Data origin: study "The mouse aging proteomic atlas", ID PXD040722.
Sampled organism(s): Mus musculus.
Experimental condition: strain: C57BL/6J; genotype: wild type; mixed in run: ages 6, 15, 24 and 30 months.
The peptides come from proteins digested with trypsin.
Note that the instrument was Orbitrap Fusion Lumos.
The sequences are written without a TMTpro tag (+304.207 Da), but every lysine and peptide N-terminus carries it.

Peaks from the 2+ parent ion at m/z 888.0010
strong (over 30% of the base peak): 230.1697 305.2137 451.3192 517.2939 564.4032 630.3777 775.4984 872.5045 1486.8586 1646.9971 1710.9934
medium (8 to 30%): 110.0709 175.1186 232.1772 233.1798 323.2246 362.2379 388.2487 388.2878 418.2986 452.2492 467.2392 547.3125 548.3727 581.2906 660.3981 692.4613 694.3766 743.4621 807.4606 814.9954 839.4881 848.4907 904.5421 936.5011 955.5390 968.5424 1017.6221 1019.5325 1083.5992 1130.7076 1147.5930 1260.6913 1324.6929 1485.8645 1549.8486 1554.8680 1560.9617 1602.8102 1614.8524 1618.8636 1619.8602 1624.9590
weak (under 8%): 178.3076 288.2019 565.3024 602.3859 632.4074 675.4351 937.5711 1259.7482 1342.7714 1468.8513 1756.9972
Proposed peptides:
1. M[+15.9949]EILEM[+15.9949]QLK 0.99
Elemental formula: C65[13C]14H137N13[15N]4O23S2 | Monoisotopic mass: 1773.9866 Da | Mass error: +0.5 ppm | Explained intensity: 43% | Bond coverage: 8 of 8 | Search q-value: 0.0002 | Neutral mass: 1773.987 Da
Matched peaks:
* 305.2137 = tag ion
* 451.3192 = y(1)
* 452.2492 = b(1)
* 517.2939 = b(2)-CH4SO
* 564.4032 = y(2)
* 581.2906 = b(2)
* 630.3777 = b(3)-CH4SO
* 675.4351 = y(3)-NH3
* 692.4613 = y(3)
* 694.3766 = b(3)
* 743.4621 = b(4)-CH4SO
* 775.4984 = y(4)-CH4SO
* 807.4606 = b(4)
* 839.4881 = y(4)
* 872.5045 = b(5)-CH4SO
* 904.5421 = y(5)-CH4SO
* 936.5011 = b(5)
* 968.5424 = y(5)
* 1017.6221 = y(6)-CH4SO
* 1019.5325 = b(6)-CH4SO
* 1130.7076 = y(7)-CH4SO
* 1147.5930 = b(7)-CH4SO
* 1259.7482 = y(8)-CH4SO